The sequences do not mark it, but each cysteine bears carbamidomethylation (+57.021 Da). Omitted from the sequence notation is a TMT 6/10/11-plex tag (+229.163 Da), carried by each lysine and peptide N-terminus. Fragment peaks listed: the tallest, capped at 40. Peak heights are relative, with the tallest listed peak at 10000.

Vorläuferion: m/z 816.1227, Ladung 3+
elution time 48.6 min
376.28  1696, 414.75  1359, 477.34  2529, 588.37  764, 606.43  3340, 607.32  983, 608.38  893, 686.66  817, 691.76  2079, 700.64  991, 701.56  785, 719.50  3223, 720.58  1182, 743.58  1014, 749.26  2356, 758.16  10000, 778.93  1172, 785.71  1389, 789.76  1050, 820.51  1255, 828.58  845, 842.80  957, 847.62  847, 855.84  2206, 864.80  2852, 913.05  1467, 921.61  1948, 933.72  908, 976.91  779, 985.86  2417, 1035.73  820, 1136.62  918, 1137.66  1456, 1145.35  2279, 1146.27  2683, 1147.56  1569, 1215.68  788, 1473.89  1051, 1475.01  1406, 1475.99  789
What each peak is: {"y1": 376.28, "b5++": 414.75, "y2": 477.34, "y3-H2O": 588.37, "y3": 606.43, "y3 M+1": 607.32, "b11++": 700.64, "y4": 719.50, "y4 M+1": 720.58, "y5": 820.51, "b5": 828.58, "b14++": 864.80, "y6": 933.72, "b16++": 985.86, "b9": 1215.68}
Rank 1: TLLRDENSGPSNLTLETK
Posterior probability: 0.99
Modifications: only the fixed ones; Molecular formula: C99[13C]8H182N26[15N]2O36; Calculated mass: 2445.3481 Da; Precursor mass error: -0.7 ppm; Matched intensity: 37%; Backbone bonds with an ion: 9 of 17; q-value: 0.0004; Precursor neutral mass: 2445.346 Da

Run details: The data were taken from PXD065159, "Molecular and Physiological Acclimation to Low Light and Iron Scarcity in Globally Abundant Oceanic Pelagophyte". The sample was sourced from Pelagomonas calceolata. Protease: trypsin. The measurements used LTQ Orbitrap Velos as the mass spectrometer and CID for fragmentation. Fragment masses are of low resolution, good to about 0.5 m/z.